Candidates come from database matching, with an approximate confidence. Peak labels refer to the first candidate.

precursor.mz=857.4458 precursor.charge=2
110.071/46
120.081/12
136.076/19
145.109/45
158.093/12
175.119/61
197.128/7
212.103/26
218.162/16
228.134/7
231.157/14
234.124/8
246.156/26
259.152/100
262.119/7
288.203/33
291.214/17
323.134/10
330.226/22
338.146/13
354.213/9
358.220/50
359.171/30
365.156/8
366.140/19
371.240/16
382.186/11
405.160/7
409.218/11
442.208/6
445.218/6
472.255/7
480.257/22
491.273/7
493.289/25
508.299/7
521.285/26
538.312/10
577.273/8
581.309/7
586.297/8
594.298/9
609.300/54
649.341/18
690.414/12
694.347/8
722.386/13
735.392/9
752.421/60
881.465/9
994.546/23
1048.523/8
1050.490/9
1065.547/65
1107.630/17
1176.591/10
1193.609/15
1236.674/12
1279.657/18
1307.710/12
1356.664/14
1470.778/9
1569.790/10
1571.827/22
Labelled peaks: 120.08: immonium F; 136.08: immonium Y; 145.11: intact tag; 158.09: y1-17; 175.12: y1; 212.10: PN internal; 228.13: IN internal; 231.16: a1; 234.12: NF-28 internal; 246.16: y2; 259.15: b1; 262.12: NF internal; 330.23: a2; 358.22: b2; 359.17: PNF internal; 472.26: PNFI internal; 480.26: y4; 493.29: a3; 521.29: b3; 577.27: y5-17; 586.30: PNFIN internal; 594.30: y5; 649.34: b4; 1048.52: y9-17; 1065.55: y9; 1176.59: y10-17; 1193.61: y10; 1356.66: y11
Match: (itraq4)-NVYQPNFINFSAR
Estimated confidence: 0.99
Error: +0.8 ppm
Bonds covered: 8 of 12
Protein: Dynein axonemal heavy chain 3 (Dnah3, Q8BW94)
Protein positions: 2061-2073

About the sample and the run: Derived from Mus musculus. The sample: material: sperm; itraq mix: Cmtm4 knockout and wild type. Digestion was done with trypsin. For these measurements the instrument was Q Exactive.